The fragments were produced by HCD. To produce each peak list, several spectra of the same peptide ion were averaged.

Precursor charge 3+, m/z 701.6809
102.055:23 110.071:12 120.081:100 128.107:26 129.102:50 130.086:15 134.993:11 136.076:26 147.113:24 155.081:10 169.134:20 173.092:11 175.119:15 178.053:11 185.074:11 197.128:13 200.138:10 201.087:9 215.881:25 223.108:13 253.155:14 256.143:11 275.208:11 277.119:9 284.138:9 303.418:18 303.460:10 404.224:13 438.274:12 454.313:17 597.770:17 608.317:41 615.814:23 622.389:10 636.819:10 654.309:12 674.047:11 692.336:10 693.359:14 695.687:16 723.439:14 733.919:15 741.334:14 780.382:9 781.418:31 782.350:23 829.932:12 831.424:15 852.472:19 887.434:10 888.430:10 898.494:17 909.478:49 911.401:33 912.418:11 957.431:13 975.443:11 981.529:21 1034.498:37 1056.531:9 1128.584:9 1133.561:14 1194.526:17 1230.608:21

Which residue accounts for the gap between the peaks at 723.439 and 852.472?
Subtraction gives 129.033, which matches the residue mass of glutamate (E) (129.043).

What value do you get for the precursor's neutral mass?
From (m/z − 1.00728) × 3 we get 2102.021 Da.

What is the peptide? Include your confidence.
Q(pyro)LEKGDSFSFEETALYKK
Reliability: 99%

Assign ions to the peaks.
102.055 → imm E
120.081 → imm F
129.102 → y1-18
130.086 → y1-17
136.076 → imm Y
147.113 → y1
197.128 → a2
275.208 → y2
438.274 → y3
608.317 → y10^2
622.389 → y5
654.309 → b6
695.687 → parent-18^3
723.439 → y6
741.334 → b7
852.472 → y7
888.430 → b8
957.431 → b9-18
975.443 → b9
981.529 → y8
1128.584 → y9

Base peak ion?
Ion imm F is the peak at m/z 120.081: the immonium ion of phenylalanine.